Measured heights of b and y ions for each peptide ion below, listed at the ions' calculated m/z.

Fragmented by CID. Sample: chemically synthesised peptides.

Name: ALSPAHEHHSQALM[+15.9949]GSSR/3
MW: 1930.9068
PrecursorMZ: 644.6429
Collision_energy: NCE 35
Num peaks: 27
262.151 18 y2
272.160 53 b3
333.666 18 y6^2+
406.204 88 y4
476.729 123 y9^2+
490.738 105 b9^2+
534.255 123 b10^2+
545.259 158 y10^2+
553.240 140 y5
577.309 596 b6
598.284 210 b11^2+
613.788 368 y11^2+
633.802 193 b12^2+
666.324 88 y6
678.310 88 y12^2+
690.344 140 b13^2+
706.352 88 b7
737.361 158 y7
746.839 298 y13^2+
763.862 70 b14^2+
782.358 53 y14^2+
830.884 947 y15^2+
843.411 193 b8
865.420 245 y8
874.400 999 y16^2+
952.452 123 y9
980.470 35 b9

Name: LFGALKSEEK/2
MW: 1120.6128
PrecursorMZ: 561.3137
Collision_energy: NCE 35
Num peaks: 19
261.160 170 b2
276.155 380 y2
318.181 130 b3
367.208 20 y6^2+
389.218 100 b4
402.727 20 y7^2+
431.237 659 y8^2+
492.230 240 y4
502.302 120 b5
504.772 659 y9^2+
620.325 200 y5
630.397 60 b6
717.429 30 b7
733.409 340 y6
804.446 70 y7
846.472 609 b8
861.468 999 y8
975.515 180 b9
1008.536 50 y9

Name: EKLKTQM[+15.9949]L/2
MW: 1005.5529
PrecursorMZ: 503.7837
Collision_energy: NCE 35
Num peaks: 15
258.145 75 b2
279.137 302 y2
364.719 38 b6^2+
371.229 339 b3
375.215 38 y6^2+
407.196 170 y3
438.236 490 b7^2+
439.262 659 y7^2+
508.244 57 y4
600.372 19 b5
636.339 471 y5
728.430 113 b6
749.423 999 y6
875.466 75 b7
877.518 57 y7

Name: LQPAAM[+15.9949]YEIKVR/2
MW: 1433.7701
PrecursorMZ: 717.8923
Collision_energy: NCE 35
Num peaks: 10
242.150 30 b2
402.282 10 y3
513.276 10 y8^2+
515.366 20 y4
597.321 999 y10^2+
661.350 10 y11^2+
807.472 20 y6
954.508 20 y7
1025.545 20 y8
1193.635 230 y10

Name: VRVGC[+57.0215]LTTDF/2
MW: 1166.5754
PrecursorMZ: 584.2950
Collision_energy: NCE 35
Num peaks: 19
166.086 20 y1
256.177 130 b2
281.113 210 y2
355.245 30 b3
382.161 120 y3
393.718 80 b7^2+
412.267 50 b4
444.242 30 b8^2+
483.209 150 y4
501.755 999 b9^2+
572.297 110 b5
596.293 40 y5
685.381 380 b6
756.323 30 y6
786.429 370 b7
813.345 20 y7
887.477 310 b8
912.413 170 y8
1002.504 220 b9

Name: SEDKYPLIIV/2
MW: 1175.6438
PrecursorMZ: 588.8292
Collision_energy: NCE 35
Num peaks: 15
217.082 20 b2
231.170 170 y2
332.109 30 b3
344.254 10 y3
457.338 50 y4
460.204 80 b4
473.748 260 b8^2+
530.290 999 b9^2+
554.391 50 y5
623.267 70 b5
717.455 20 y6
833.404 50 b7
946.488 599 b8
960.576 50 y8
1059.572 40 b9

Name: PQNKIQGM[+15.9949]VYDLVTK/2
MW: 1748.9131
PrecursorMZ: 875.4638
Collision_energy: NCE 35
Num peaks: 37
248.160 45 y2
340.162 227 b3
347.229 204 y3
383.714 91 b7^2+
419.239 23 y7^2+
457.232 45 b8^2+
460.313 613 y4
468.257 500 b4
506.766 45 b9^2+
575.340 250 y5
581.341 613 b5
585.297 23 y10^2+
588.298 45 b10^2+
641.839 45 y11^2+
645.811 91 b11^2+
702.353 114 b12^2+
705.887 45 y12^2+
709.399 545 b6
738.403 636 y6
751.887 182 b13^2+
762.908 726 y13^2+
766.421 114 b7
802.411 340 b14^2+
826.937 272 y14^2+
837.472 204 y7
913.456 136 b8
984.507 114 y8
1012.524 227 b9
1041.529 885 y9
1169.587 999 y10
1175.588 159 b10
1282.671 704 y11
1290.615 568 b11
1403.699 159 b12
1410.766 68 y12
1502.767 568 b13
1524.809 182 y13

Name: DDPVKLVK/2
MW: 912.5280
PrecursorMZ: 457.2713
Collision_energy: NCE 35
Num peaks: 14
147.113 30 y1
231.061 80 b2
246.181 10 y2
328.114 20 b3
342.244 999 y6^2+
359.265 30 y3
399.758 440 y7^2+
427.182 30 b4
487.360 40 y4
555.277 20 b5
586.429 30 y5
668.361 20 b6
683.481 220 y6
767.430 70 b7

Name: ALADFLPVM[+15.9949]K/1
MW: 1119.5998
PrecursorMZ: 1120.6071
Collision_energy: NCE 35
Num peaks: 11
393.217 10 y3
490.269 999 y4
518.261 70 b5
603.353 130 y5
631.345 150 b6
728.398 20 b7
750.422 220 y6
827.466 110 b8
865.449 60 y7
936.486 50 y8
974.502 50 b9

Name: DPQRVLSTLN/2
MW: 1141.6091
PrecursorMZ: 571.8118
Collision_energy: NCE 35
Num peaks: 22
213.087 40 b2
246.145 110 y2
341.146 30 b3
347.193 60 y3
355.203 20 b6^2+
398.719 30 b7^2+
401.743 10 y7^2+
434.225 539 y4
449.243 140 b8^2+
465.772 60 y8^2+
497.247 440 b4
505.785 649 b9^2+
514.298 100 y9^2+
547.309 140 y5
596.315 120 b5
646.377 50 y6
709.399 999 b6
796.431 200 b7
802.478 30 y7
897.479 230 b8
930.537 20 y8
1010.563 300 b9